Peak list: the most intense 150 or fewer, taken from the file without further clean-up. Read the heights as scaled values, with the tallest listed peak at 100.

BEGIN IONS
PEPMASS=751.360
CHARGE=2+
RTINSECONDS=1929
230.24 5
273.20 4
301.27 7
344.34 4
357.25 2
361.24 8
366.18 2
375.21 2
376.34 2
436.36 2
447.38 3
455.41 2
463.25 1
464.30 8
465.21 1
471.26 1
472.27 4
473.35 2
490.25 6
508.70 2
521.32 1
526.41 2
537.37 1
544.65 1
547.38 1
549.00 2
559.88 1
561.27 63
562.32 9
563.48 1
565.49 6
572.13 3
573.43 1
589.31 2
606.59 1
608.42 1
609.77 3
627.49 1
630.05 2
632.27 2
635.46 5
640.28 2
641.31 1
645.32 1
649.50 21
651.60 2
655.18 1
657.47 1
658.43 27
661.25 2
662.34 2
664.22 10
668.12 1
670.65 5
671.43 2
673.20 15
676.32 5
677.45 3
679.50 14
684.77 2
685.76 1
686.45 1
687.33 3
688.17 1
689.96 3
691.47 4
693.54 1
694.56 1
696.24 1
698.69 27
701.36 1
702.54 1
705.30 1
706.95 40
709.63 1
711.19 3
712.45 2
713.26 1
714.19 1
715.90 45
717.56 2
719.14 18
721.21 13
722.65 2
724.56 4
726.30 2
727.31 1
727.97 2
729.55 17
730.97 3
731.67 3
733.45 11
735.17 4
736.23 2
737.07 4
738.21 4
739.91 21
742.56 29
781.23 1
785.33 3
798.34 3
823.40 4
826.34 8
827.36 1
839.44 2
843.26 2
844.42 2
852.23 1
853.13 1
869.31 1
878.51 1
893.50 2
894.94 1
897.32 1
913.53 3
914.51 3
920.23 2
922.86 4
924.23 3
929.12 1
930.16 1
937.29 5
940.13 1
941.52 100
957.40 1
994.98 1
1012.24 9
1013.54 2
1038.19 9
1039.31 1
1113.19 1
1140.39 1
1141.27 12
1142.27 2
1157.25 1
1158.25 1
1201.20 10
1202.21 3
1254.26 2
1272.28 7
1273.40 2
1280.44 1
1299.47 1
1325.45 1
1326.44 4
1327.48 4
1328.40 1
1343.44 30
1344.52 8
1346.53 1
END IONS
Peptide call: [TMT6plex]-AYTNFDAERDA
Confidence: 0.99
Modified residues: a TMT 6/10/11-plex tag on the N-terminus | Calculated mass: 1500.7048 Da | Bond coverage: 10 of 10 | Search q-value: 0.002 | Peptide ends: one end was not made by the enzyme
Fragment assignments:
| m/z | ion |
|---|---|
| 361.24 | y3 |
| 490.25 | y4 |
| 561.27 | y5 |
| 676.32 | y6 |
| 823.40 | y7 |
| 937.29 | y8 |
| 1038.19 | y9 |
| 1201.20 | y10 |
| 301.27 | b1 |
| 464.30 | b2 |
| 679.50 | b4 |
| 826.34 | b5 |
| 941.52 | b6 |
| 1012.24 | b7 |
| 1141.27 | b8 |
| 649.50 | b9(2+) |
| 706.95 | b10(2+) |
| 662.34 | b4-NH3 |
| 273.20 | a1 |
| 798.34 | a5 |
| 742.56 | p-H2O(2+) |
| 465.21 | b2 isotope |
| 562.32 | y5 isotope |
| 827.36 | b5 isotope |
| 1039.31 | y9 isotope |
| 1142.27 | b8 isotope |
| 1202.21 | y10 isotope |

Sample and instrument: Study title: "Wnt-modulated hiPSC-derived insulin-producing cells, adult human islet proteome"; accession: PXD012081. Taxon: Homo sapiens. Sample conditions: run type: fraction series; material: hiPSC-derived pancreatic endocrine cells and adult pancreatic islets (mixed in TMT pool); extract: basic pH reversed-phase peptide fraction. Protease: trypsin. The measurements used Orbitrap Fusion as the mass spectrometer and CID for fragmentation. Fragments were measured at unit resolution, so match them within 0.5 m/z.